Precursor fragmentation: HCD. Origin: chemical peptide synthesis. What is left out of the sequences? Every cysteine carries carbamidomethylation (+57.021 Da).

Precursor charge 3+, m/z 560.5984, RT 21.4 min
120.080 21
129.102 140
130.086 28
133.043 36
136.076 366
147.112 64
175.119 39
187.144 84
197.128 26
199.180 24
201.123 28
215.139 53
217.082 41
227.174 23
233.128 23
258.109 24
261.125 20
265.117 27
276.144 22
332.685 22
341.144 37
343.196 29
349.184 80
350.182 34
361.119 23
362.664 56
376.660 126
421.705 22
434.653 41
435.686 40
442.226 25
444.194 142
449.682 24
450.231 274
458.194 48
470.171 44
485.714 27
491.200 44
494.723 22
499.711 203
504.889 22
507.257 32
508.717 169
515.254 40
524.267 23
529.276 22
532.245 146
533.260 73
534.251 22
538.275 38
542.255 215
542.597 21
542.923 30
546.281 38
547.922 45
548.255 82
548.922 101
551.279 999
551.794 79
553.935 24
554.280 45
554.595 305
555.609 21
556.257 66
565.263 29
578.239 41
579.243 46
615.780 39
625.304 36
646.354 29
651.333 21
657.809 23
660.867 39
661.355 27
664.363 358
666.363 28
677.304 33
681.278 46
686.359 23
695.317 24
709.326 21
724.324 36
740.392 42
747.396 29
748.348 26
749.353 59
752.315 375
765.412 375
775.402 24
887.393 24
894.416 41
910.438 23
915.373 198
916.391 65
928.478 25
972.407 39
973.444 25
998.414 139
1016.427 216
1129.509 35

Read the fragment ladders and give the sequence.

The uncharged mass of the precursor at m/z 560.5984 (3+) is 1678.773 Da.

Beginning at water plus a proton (19.018), read the y ions from the C-terminus:
y1 175.119: +156.101 = R
y3 349.184: +174.065 = tentatively S + S
y4 450.231: +101.047 = T
y5 551.279: +101.048 = T
y6 664.363: +113.084 = L/I
y7 765.412: +101.049 = T
y8 928.478: +163.066 = Y
Intact peptide (MH+) less the final y ion: 751.30 = an unassigned stretch

From the N-terminus, the b series, with one proton (1.007) as its origin:
b? 681.278: +680.271 = an unassigned stretch
b? 752.315: +71.037 = A
b? 915.373: +163.058 = Y
b? 1016.427: +101.054 = T
b? 1129.509: +113.082 = L/I

Result: [680.271 Da]AYTLTT[174.065 Da]R, incomplete where a mass is shown. Leu and Ile weigh the same, so both are written L.

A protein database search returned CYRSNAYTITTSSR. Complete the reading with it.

C[+57.0215]YRSN accounts for the 680.271 gap (calc. 680.270).
SS accounts for the 174.065 gap (calc. 174.064).
The peptide's calculated mass is 1678.773 Da.

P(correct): 99%
Peak assignments:
133.043: a1
136.076: imm. Y
175.119: y1
187.144: int(TI-CO)
197.128: int(TI-H2O)
215.139: int(TI)
265.117: int(YT)
276.144: y5²⁺
332.685: y6²⁺
341.144: b5²⁺
349.184: y3
376.660: b6²⁺
449.682: b7-NH3²⁺
450.231: y4
458.194: b7²⁺
499.711: b8-H2O²⁺
507.257: y13³⁺
508.717: b8²⁺
534.251: y5-NH3
551.279: y5
554.595: precursor-H2O³⁺
556.257: b9-H2O²⁺
565.263: b9²⁺
615.780: b10²⁺
646.354: y6-H2O
664.363: y6
681.278: b5
724.324: a6
747.396: y7-H2O
752.315: b6
765.412: y7
915.373: b7
928.478: y8
998.414: b8-H2O
1016.427: b8
1129.509: b9